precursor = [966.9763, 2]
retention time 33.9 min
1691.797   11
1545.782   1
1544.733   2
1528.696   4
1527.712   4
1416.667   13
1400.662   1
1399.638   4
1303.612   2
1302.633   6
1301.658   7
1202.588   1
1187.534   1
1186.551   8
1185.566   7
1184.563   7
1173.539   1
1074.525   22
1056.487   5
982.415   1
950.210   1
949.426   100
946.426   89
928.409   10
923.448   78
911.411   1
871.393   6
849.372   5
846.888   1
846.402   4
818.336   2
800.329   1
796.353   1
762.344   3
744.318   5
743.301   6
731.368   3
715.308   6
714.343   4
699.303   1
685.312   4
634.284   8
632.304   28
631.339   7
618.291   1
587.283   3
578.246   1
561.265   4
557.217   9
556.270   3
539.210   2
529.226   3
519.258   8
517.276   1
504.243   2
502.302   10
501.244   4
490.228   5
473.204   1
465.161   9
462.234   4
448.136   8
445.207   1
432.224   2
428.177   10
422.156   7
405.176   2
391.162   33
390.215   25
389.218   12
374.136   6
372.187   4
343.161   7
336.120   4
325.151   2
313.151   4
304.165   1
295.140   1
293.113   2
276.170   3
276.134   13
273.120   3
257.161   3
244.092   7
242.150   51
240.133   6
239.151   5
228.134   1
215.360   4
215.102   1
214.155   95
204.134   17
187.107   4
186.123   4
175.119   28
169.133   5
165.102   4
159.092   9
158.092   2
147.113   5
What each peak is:
147.113  y1
204.134  y2
390.215  y3
519.258  y4
634.284  y5
762.344  y6
849.372  y7
946.426  y8
1074.525  y9
1202.588  y10
1301.658  y11
1416.667  y12
1544.733  y13
1691.797  y14
846.402  y14++
242.150  b2
389.218  b3
517.276  b4
632.304  b5
731.368  b6
186.123  y2-H2O
187.107  y2-NH3
501.244  y4-H2O
928.409  y8-H2O
1184.563  y10-H2O
1185.566  y10-NH3
1399.638  y12-NH3
1527.712  y13-NH3
714.343  b6-NH3
214.155  a2
215.102  internal-DV
228.134  internal-VQ
244.092  internal-QD
257.161  internal-QK
276.134  internal-FQ
295.140  internal-PSQ-H2O
313.151  internal-PSQ
343.161  internal-QDV
391.162  internal-FQD
428.177  internal-PSQD
490.228  internal-FQDV
504.243  internal-LFQD
557.217  internal-PSQDE
743.301  internal-PSQDEW
159.092  Imm-W
First choice: [Carbamidomethyl]-ALFQDVQKPSQDEWGK - moderate
Precursor neutral mass: 1931.938 Da

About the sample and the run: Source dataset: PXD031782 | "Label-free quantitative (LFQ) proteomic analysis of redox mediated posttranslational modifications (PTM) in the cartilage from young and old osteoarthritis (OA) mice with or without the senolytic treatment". Biological source: Mus musculus. The study asks whether intra-articular senolytic treatment (UBX0101, a p53/MDM2 interaction inhibitor) changes oxidative post-translational modifications (advanced glycation and lipoxidation end products) and protein abundance in knee joint cartilage of young and aged mice with surgically induced osteoarthritis. Young (10 week) and aged (19 month) male mice received anterior cruciate ligament transection and then vehicle or UBX0101 injections, and cartilage proteins were analysed by label-free proteomics. Experimental condition: strain: C57BL/6; material: knee joint cartilage; health: osteoarthritis (anterior cruciate ligament transection). Protease: trypsin. MS instrument: Q Exactive HF.